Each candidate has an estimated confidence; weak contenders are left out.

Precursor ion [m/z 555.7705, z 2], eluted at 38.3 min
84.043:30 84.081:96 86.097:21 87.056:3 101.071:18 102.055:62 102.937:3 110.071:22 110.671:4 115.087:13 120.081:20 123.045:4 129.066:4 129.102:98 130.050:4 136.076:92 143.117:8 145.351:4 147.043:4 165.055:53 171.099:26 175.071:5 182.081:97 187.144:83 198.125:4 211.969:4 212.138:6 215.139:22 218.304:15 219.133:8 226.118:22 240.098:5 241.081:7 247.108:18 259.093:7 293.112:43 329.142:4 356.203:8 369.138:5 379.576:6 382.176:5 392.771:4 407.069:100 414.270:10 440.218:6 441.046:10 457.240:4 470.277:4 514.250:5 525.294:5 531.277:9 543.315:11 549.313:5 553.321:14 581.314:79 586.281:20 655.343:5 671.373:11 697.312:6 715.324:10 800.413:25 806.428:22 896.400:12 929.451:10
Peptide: TLKAEQEEY
Assignment confidence: firm, 99%
Elemental formula: C48H75N11O19
Theoretical neutral mass: 1109.5241 Da
Intensity explained: 48%
Bond coverage: 6 of 8
Fragment matches:
84.043 30 imm. E-H2O
84.081 96 imm. K-NH3
86.097 21 imm. L/I
87.056 3 ?
101.071 18 imm. Q
102.055 62 imm. E
102.937 3 ?
110.071 22 ?
110.671 4 ?
115.087 13 ?
120.081 20 ?
123.045 4 ?
129.066 4 ?
129.102 98 ?
130.050 4 ?
136.076 92 imm. Y
143.117 8 ?
145.351 4 ?
147.043 4 ?
165.055 53 ?
171.099 26 ?
175.071 5 ?
182.081 97 y1+
187.144 83 a2+
198.125 4 ?
211.969 4 ?
212.138 6 ?
215.139 22 b2+
218.304 15 ?
219.133 8 ?
226.118 22 ?
240.098 5 ?
241.081 7 ?
247.108 18 ?
259.093 7 ?
293.112 43 y2-H2O+
329.142 4 ?
356.203 8 ?
369.138 5 ?
379.576 6 ?
382.176 5 ?
392.771 4 ?
407.069 100 ?
414.270 10 b4+
440.218 6 ?
441.046 10 ?
457.240 4 internal-KAEQ
470.277 4 ?
514.250 5 ?
525.294 5 ?
531.277 9 ?
543.315 11 b5+
549.313 5 ?
553.321 14 ?
581.314 79 ?
586.281 20 ?
655.343 5 ?
671.373 11 b6+
697.312 6 ?
715.324 10 ?
800.413 25 b7+
806.428 22 ?
896.400 12 y7+
929.451 10 b8+
Looks chimeric with: RQAPQPQSSL, 2+, precursor 556.30. Ions: y2+ 219.133, b3+ 356.203, y5+ 531.277, b5+ 581.314, b7+ 806.428

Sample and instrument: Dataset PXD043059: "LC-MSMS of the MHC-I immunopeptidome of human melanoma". The sample analysed here came from Homo sapiens. Experimental condition: extract: MHC class I immunoprecipitated peptides. Protease: none. The mass spectrometer was orbitrap.